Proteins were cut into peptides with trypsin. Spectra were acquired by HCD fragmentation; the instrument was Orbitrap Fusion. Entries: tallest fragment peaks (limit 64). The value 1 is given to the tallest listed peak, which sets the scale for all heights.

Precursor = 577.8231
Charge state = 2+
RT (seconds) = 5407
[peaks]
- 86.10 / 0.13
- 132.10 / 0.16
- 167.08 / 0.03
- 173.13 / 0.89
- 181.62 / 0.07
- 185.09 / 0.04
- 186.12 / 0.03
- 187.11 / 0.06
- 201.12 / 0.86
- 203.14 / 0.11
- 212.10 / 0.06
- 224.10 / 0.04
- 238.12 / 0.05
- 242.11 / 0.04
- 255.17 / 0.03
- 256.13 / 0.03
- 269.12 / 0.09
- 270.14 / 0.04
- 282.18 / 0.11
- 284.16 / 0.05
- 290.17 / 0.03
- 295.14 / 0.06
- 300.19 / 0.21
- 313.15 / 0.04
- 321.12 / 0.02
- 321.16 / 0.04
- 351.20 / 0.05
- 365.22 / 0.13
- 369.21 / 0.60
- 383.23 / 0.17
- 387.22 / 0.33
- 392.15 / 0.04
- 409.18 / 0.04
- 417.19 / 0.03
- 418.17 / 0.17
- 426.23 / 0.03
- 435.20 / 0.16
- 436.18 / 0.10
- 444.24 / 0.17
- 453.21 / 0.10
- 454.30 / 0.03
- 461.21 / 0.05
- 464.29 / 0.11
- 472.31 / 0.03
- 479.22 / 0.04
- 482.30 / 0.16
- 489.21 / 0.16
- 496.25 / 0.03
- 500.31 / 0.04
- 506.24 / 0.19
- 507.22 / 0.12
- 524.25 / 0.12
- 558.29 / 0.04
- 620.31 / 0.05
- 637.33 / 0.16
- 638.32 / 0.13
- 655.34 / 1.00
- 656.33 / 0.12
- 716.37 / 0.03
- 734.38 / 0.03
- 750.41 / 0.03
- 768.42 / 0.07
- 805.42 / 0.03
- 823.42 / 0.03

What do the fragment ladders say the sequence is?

The precursor appears at m/z 577.8231 with charge 2+; its neutral mass is 1153.632 Da.

The y series goes from the C-terminus, and its starting value is water plus a proton (19.018):
y1 132.10: +113.08 = L/I
y2 203.14: +71.04 = A
y3 290.17: +87.03 = S
y5 444.24: +154.07 = maybe G + P; order not shown
y6 558.29: +114.05 = N
y7 655.34: +97.05 = P
From the end of the y ladder to the whole peptide (MH+): 499.30 = an unresolved gap

The b ladder begins at 1.007 (a proton) and is read from the N-terminus:
b2 201.12: +200.11 = maybe L/I + S, or T + V; order not shown
b3 300.19: +99.07 = V
b4 387.22: +87.03 = S
b5 500.31: +113.09 = L/I
b? 768.42: +268.11 = maybe H + M; order not shown

b 768.42 plus y 444.24 differs from the neutral mass plus two protons by 57.01 = G
b 768.42 plus y 290.17 differs from the neutral mass plus two protons by 97.06 = P

The steps fix [200.11 Da]VSLPNGPSAL, where a mass stands for residues that they leave open. Mass does not tell L from I, so L stands for either.

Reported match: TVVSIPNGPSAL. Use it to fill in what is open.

Gap 200.11 -> TV (200.116)
The whole peptide comes to 1153.634 Da, against 1153.632 measured.

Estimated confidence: 99%
Annotation: 132.10 -> y1; 203.14 -> y2; 290.17 -> y3; 444.24 -> y5; 558.29 -> y6; 655.34 -> y7; 201.12 -> b2; 300.19 -> b3; 387.22 -> b4; 500.31 -> b5; 768.42 -> b8; 426.23 -> y5-H2O; 637.33 -> y7-H2O; 638.32 -> y7-NH3; 282.18 -> b3-H2O; 369.21 -> b4-H2O; 482.30 -> b5-H2O; 173.13 -> a2; 472.31 -> a5; 167.08 -> int. PS-H2O; 185.09 -> int. PS; 187.11 -> int. VS; 212.10 -> int. PN; 224.10 -> int. GPS-H2O; 238.12 -> int. PSA-H2O; 242.11 -> int. GPS; 256.13 -> int. PSA; 269.12 -> int. PNG; 313.15 -> int. GPSA; 453.21 -> int. PNGPS; 524.25 -> int. PNGPSA; 86.10 -> imm L/I